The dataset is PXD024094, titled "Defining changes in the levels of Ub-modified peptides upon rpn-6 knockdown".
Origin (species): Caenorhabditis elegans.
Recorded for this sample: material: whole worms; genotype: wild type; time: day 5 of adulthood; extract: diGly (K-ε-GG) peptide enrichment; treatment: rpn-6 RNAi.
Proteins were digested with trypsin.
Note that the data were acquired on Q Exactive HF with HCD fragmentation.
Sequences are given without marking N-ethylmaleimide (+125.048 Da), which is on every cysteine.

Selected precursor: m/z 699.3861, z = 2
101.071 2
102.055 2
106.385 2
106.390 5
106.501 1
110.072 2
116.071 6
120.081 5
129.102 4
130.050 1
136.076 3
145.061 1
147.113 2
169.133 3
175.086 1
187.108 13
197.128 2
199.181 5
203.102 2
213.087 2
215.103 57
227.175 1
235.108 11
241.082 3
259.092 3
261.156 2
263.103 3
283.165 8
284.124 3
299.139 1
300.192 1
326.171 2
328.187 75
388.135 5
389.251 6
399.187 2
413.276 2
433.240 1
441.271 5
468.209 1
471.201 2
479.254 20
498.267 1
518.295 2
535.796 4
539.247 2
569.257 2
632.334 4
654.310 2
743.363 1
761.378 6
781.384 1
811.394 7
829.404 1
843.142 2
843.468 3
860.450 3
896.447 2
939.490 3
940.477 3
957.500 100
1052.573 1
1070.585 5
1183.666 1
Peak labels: 102.055 -> imm(E), 129.102 -> y1-H2O, 147.113 -> y1, 169.133 -> internal-PV-CO, 187.108 -> a2, 197.128 -> internal-PV, 199.181 -> internal-LI-CO, 215.103 -> b2, 227.175 -> internal-LI, 300.192 -> a3, 326.171 -> internal-PVE, 328.187 -> b3, 389.251 -> y2, 413.276 -> a4, 441.271 -> b4, 479.254 -> y7++, 518.295 -> y3, 535.796 -> y8++, 569.257 -> internal-PVENE, 632.334 -> y4, 743.363 -> y5-H2O, 761.378 -> y5, 811.394 -> internal-PVENEK(+114.04), 860.450 -> y6, 939.490 -> y7-H2O, 940.477 -> y7-NH3, 957.500 -> y7, 1052.573 -> y8-H2O, 1070.585 -> y8, 1183.666 -> y9
Match: DVLIPVENEK(+114.04)K (prob. 99%)
Monoisotopic mass: 1396.7562 Da
Error: +1.0 ppm
Matched intensity: 79%
Bonds covered: 9 of 10
Observed mass: 1396.758 Da
Residues whose order the peaks leave open: D1-V2